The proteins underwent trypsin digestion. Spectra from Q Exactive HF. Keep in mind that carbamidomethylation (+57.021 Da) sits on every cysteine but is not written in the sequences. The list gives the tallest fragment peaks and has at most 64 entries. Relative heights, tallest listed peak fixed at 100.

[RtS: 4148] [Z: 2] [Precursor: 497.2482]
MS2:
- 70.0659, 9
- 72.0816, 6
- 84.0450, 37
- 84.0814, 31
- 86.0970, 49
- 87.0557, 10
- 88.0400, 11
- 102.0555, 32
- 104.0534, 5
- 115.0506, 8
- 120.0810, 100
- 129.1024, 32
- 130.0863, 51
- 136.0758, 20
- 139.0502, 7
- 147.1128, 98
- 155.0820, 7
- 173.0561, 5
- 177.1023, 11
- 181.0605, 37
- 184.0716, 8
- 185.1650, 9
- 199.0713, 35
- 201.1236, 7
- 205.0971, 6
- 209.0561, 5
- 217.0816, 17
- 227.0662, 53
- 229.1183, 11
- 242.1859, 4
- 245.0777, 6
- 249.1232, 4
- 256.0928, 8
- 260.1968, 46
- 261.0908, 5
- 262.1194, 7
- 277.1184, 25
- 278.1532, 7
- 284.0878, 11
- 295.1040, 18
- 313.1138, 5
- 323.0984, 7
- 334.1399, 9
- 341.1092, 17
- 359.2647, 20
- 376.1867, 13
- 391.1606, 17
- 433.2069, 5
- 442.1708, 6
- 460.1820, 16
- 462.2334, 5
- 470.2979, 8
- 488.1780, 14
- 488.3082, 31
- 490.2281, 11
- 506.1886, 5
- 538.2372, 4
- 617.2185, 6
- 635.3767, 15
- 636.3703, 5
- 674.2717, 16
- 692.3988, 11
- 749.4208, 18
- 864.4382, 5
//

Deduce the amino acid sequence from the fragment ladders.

A precursor at m/z 497.2482 with charge 2+ means a neutral mass of 992.482 Da.

y ladder, starting at 19.018 for water plus a proton, read from the C-terminus:
y1 147.1128: +128.0950 = K
y2 260.1968: +113.0840 = L/I
y3 359.2647: +99.0679 = V
y4 488.3082: +129.0435 = E
y5 635.3767: +147.0685 = F
y6 692.3988: +57.0221 = G
y7 749.4208: +57.0220 = G
Delta mass, final y ion to intact peptide (MH+): 244.07 = a gap (could be D + E, or M(+15.99) + P, in either order)

b series, reading in from the N-terminus, initial value a proton (1.007):
b2 245.0777: +244.0704 = a gap (could be D + E, or M(+15.99) + P, in either order)
b 506.1886: +261.1109 = a gap (could be F + N, in either order)

Partial sequence: [gap 244.0704]GGFEVLK. I and L are not distinguished.

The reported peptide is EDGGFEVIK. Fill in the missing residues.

Gap 244.0704 -> ED (244.070)
The peptide's calculated mass is 992.481 Da.

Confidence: near certain
Labelled peaks: 120.0810 [Imm-F], 147.1128 [y1], 227.0662 [b2-H2O], 130.0863 [y1-NH3], 86.0970 [Imm-L/I], 260.1968 [y2], 84.0450 [Imm-E-H2O], 129.1024 [y1-H2O], 102.0555 [a1], 488.3082 [y4], 84.0814 [Imm-K-NH3], 277.1184 [internal FE], 359.2647 [y3], 749.4208 [y7], 341.1092 [b4-H2O], 217.0816 [a2], 391.1606 [internal GGFE], 635.3767 [y5], 488.1780 [b5-H2O], 376.1867 [internal FEV], 177.1023 [internal GF-CO], 229.1183 [internal EV], 692.3988 [y6], 88.0400 [Imm-D], 284.0878 [b3-H2O], 87.0557 [internal GG-CO], 334.1399 [internal GFE], 470.2979 [y4-H2O], 115.0506 [internal GG], 201.1236 [internal EV-CO], 262.1194 [internal GGF], 205.0971 [internal GF], 72.0816 [Imm-V], 617.2185 [b6-H2O], 245.0777 [b2], 433.2069 [internal GFEV], 506.1886 [b5], 173.0561 [internal DG], 242.1859 [y2-H2O], 249.1232 [internal FE-CO]